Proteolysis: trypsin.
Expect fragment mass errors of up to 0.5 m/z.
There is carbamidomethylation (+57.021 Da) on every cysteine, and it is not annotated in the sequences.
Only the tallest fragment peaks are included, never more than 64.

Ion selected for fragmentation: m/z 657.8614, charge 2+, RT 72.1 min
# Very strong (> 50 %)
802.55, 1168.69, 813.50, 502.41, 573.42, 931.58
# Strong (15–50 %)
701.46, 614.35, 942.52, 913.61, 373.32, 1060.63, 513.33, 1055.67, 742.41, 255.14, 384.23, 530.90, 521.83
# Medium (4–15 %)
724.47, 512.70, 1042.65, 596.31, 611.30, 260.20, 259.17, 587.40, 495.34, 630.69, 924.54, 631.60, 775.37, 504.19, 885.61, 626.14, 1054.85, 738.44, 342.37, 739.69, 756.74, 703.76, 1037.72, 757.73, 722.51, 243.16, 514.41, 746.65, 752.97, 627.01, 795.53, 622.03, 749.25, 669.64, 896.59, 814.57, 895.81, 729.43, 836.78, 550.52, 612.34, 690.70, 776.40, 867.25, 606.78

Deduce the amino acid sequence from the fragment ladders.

The neutral mass calculated from the precursor m/z 657.8614 and charge 2+ is 1313.708 Da.

y ladder, read from the C-terminal end, beginning with water plus a proton (19.018):
y2 260.20: +241.18 = a gap, perhaps K/Q + L/I
y3 373.32: +113.12 = L/I
y4 502.41: +129.09 = E
y5 573.42: +71.01 = A
y6 701.46: +128.04 = K/Q
y7 802.55: +101.09 = T
y8 931.58: +129.03 = E
y9 1060.63: +129.05 = E
Gap between the last y ion and the whole peptide (MH+): 254.09 = an unread stretch

b-ion ladder, read starting at the N-terminus, from a single proton (1.007):
b? 255.14: +254.13 = an unread stretch
b? 384.23: +129.09 = E
b? 513.33: +129.10 = E
b? 614.35: +101.02 = T
b? 742.41: +128.06 = K/Q
b? 813.50: +71.09 = A
b? 942.52: +129.02 = E
b? 1055.67: +113.15 = L/I
b? 1168.69: +113.02 = L/I
What is left from the last b ion to MH+ less water: 128.01 = K/Q

Putting the steps together: [254.13 Da]EET(K/Q)AELL(K/Q). This is not a full sequence. Mass does not tell L from I, so L stands for either.

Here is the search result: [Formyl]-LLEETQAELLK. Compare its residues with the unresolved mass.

254.13: [Formyl]-LL, 254.163 by calculation
The peptide's calculated mass is 1313.708 Da.

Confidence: fairly confident
Fragment ions:
y2-NH3	243.16
b2	255.14
y2	260.20
y3	373.32
b3	384.23
b4-H2O	495.34
y4	502.41
b4	513.33
b4 13C	514.41
y9-H2O++	521.83
y9++	530.90
y5	573.42
y10++	587.40
b5-H2O	596.31
b5	614.35
y6	701.46
b6-H2O	724.47
b6	742.41
b7-H2O	795.53
y7	802.55
b7	813.50
b7 13C	814.57
b8-H2O	924.54
y8	931.58
b8	942.52
b9-H2O	1037.72
y9-H2O	1042.65
b9	1055.67
y9	1060.63
b10	1168.69